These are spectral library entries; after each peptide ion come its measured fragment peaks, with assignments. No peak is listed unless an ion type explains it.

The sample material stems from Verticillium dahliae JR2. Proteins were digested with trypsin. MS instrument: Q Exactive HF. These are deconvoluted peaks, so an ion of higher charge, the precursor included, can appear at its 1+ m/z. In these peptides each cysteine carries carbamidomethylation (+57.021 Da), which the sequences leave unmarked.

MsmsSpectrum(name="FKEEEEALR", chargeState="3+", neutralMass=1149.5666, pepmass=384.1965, m_z=np.array([84.0452, 84.0815, 86.0972, 101.1077, 102.0555, 120.0811, 158.0925, 175.1192, 240.1335, 258.1432, 271.1764, 276.1728, 288.2039, 359.2404, 470.2709, 488.2867, 493.7470, 502.2566, 534.2559, 663.2994, 746.3698]), height=np.array([24, 40, 20, 2, 37, 100, 4, 45, 7, 4, 3, 7, 35, 60, 11, 30, 3, 4, 3, 3, 4]), annotation=["imm. E-H2O", "imm. K-NH3", "imm. L/I", "imm. K", "imm. E", "imm. F", "y1-NH3", "y1", "internal KE-H2O", "internal KE", "y2-NH3", "b2", "y2", "y3", "y4-H2O", "y4", "y8-NH3 2+", "y8 2+", "b4", "b5", "y6"])
How sure: confident

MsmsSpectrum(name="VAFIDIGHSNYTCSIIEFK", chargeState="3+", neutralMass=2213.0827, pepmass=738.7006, m_z=np.array([171.1129, 173.1284, 191.1183, 195.0872, 201.1234, 219.1131, 225.0966, 233.1653, 243.1326, 261.1602, 276.1698, 294.1814, 318.1808, 376.1868, 379.1614, 395.2032, 405.2147, 423.2274, 447.2243, 518.2988, 536.3091, 649.3881, 672.3116, 736.4208, 749.8522, 883.9035, 884.4113, 896.4616, 940.4462, 997.5062, 1013.9799, 1022.4792, 1054.5233, 1160.5656, 1274.6023, 1343.6136, 1361.6276, 1498.6908, 1555.7181, 1668.7985, 1783.8250, 1896.9041, 2114.9978]), height=np.array([71, 5, 14, 18, 5, 8, 4, 69, 9, 16, 9, 100, 37, 37, 4, 7, 58, 43, 8, 5, 54, 8, 6, 31, 18, 6, 8, 29, 5, 40, 5, 23, 5, 18, 23, 6, 57, 5, 17, 41, 79, 41, 34]), annotation=["b2", "internal SI-CO", "internal AF-CO", "internal GH", "internal SI", "internal AF", "internal HS", "internal FI-CO", "internal IE", "internal FI", "y2-H2O", "y2", "b3", "internal FID", "internal NYT", "internal IGHS", "y3-H2O", "y3", "internal AFID", "y4-H2O", "y4", "y5", "y11-H2O 2+", "y6", "y12 2+", "y15-NH3 2+", "y15-NH3 2+ 13C", "y7", "y16-NH3 2+", "y8", "y17-NH3 2+", "y17 2+", "b10", "y9", "y10", "y11-H2O", "y11", "y12", "y13", "y14", "y15", "y16", "y18"])
How sure: confident

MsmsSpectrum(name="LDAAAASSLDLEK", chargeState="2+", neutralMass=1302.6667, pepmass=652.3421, m_z=np.array([102.0559, 129.1025, 130.0872, 147.1123, 201.1232, 214.1184, 229.1184, 258.1093, 300.1558, 389.2424, 403.1853, 791.4172, 862.4603, 933.4755, 1004.5231, 1075.5417]), height=np.array([22, 70, 13, 25, 70, 19, 100, 20, 65, 11, 13, 44, 42, 49, 17, 23]), annotation=["imm. E", "y1-H2O", "y1-NH3", "y1", "a2", "internal AAA", "b2", "internal DAA", "b3", "y3", "internal SSLD", "y7", "y8", "y9", "y10", "y11"])
How sure: confident

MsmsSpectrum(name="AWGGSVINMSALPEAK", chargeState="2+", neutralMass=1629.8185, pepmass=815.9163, m_z=np.array([129.1022, 147.1136, 159.0915, 185.1282, 200.1400, 218.1499, 227.1034, 228.1342, 230.1282, 258.1232, 298.1393, 372.1685, 404.1605, 441.1833, 444.2458, 459.1943, 540.2560, 557.3288, 628.3659, 715.3978, 846.4315, 960.4898, 1073.5619, 1172.6180, 1259.6615, 1316.6664, 1373.7075]), height=np.array([5, 3, 16, 3, 4, 14, 10, 4, 23, 21, 10, 5, 2, 3, 100, 2, 4, 11, 4, 21, 10, 25, 37, 3, 3, 7, 24]), annotation=["y1-H2O", "y1", "imm. W", "internal AL", "y2-H2O", "y2", "internal PE", "internal IN", "a2", "b2", "internal PEA", "b4", "internal NMSA", "b5-H2O", "y4", "b5", "b6-H2O", "y5", "y6", "y7", "y8", "y9", "y10", "y11", "y12", "y13", "y14"])
How sure: confident

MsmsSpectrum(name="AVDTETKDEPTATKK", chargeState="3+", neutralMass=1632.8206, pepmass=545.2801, m_z=np.array([129.1027, 130.0866, 143.1183, 147.1130, 171.1134, 189.0878, 199.0714, 217.0831, 230.1502, 275.2075, 286.1401, 323.2016, 359.1950, 376.2534, 548.3398, 559.8049, 615.3203, 645.3951, 774.4382, 781.8892, 871.4450, 889.4563, 1017.5562, 1118.5917, 1348.7010, 1445.7098, 1463.7206]), height=np.array([45, 12, 60, 17, 20, 4, 10, 5, 11, 9, 3, 4, 2, 3, 3, 10, 3, 18, 5, 3, 2, 16, 4, 9, 34, 30, 100]), annotation=["y1-H2O", "y1-NH3", "a2", "y1", "b2", "internal DT-CO", "internal DT-H2O", "internal DT", "internal TK", "y2", "b3", "y6 2+", "internal ETK", "y3", "y5", "y10 2+", "y11-H2O 2+", "y6", "y7", "y14 2+", "y8-H2O", "y8", "y9", "y10", "y12", "y13-H2O", "y13"])
How sure: confident